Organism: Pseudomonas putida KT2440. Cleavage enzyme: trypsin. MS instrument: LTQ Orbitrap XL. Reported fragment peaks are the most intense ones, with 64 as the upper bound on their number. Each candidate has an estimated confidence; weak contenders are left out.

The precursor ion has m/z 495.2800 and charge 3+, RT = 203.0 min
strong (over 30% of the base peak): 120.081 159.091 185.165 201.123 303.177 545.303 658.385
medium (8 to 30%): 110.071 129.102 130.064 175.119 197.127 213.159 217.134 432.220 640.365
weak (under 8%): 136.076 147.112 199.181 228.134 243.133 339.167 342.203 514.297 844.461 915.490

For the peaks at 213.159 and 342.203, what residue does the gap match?
The observed gap, 129.044, agrees with the residue mass of glutamate (E), 129.043.

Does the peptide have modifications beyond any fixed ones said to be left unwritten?
No, nothing to report.

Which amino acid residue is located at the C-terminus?
R (arginine).

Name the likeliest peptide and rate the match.
VLEVQAWILEQR [0.99]

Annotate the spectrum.
159.091 = Imm-W | 175.119 = y(1)+ | 185.165 = a(2)+ | 213.159 = b(2)+ | 228.134 = VQ internal | 243.133 = LE internal | 303.177 = y(2)+ | 342.203 = b(3)+ | 432.220 = y(3)+ | 545.303 = y(4)+ | 640.365 = b(6)+ | 658.385 = y(5)+ | 844.461 = y(6)+

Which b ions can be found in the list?
b2, b3 and b6.

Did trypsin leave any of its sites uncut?
Zero missed sites.

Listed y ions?
y1, y2, y3, y4, y5 and y6.